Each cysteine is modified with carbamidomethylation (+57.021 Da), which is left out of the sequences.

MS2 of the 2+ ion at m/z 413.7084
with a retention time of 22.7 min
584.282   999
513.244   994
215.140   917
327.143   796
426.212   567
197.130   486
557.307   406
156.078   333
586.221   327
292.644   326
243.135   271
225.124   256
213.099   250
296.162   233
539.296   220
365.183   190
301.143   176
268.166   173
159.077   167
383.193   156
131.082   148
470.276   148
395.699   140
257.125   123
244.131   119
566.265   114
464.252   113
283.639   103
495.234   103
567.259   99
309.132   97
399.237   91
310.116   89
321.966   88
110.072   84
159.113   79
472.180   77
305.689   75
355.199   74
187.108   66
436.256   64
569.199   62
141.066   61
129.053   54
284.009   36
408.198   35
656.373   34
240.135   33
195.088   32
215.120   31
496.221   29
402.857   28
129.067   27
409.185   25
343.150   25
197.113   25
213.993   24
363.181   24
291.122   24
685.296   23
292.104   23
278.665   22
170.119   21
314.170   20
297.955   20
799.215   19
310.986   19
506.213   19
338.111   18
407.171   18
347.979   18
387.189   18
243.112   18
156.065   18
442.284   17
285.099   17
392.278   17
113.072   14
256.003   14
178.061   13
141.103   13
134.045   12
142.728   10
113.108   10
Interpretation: ELASVNGH (confidence 0.99)
Modifications: none
Calculated mass: 825.3981 Da
Explained intensity: 67%
Bonds covered: 6 of 7
Source protein: Pre-mRNA-processing factor 39 (PRPF39, Q86UA1)
Organism: Homo sapiens
Precursor neutral mass: 825.402 Da
Fragment assignments:
m/z 584.282: y6
m/z 513.244: y5
m/z 215.140: a2
m/z 327.143: y3
m/z 426.212: y4
m/z 156.078: y1
m/z 292.644: y6++
m/z 243.135: b2
m/z 225.124: b2-H2O
m/z 213.099: y2
m/z 296.162: b3-H2O
m/z 159.077: internal-AS
m/z 383.193: b4-H2O
m/z 131.082: internal-AS-CO
m/z 257.125: y5++
m/z 566.265: y6-H2O
m/z 283.639: y6-H2O++
m/z 495.234: y5-H2O
m/z 567.259: y6-NH3
m/z 309.132: y3-H2O
m/z 310.116: y3-NH3
m/z 110.072: immonium H
m/z 159.113: internal-SV-CO
m/z 187.108: internal-SV
m/z 141.066: internal-AS-H2O
m/z 408.198: y4-H2O
m/z 195.088: y2-H2O
m/z 496.221: y5-NH3
m/z 409.185: y4-NH3
m/z 314.170: b3

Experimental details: Organism: Homo sapiens. Fragment ions were generated by HCD.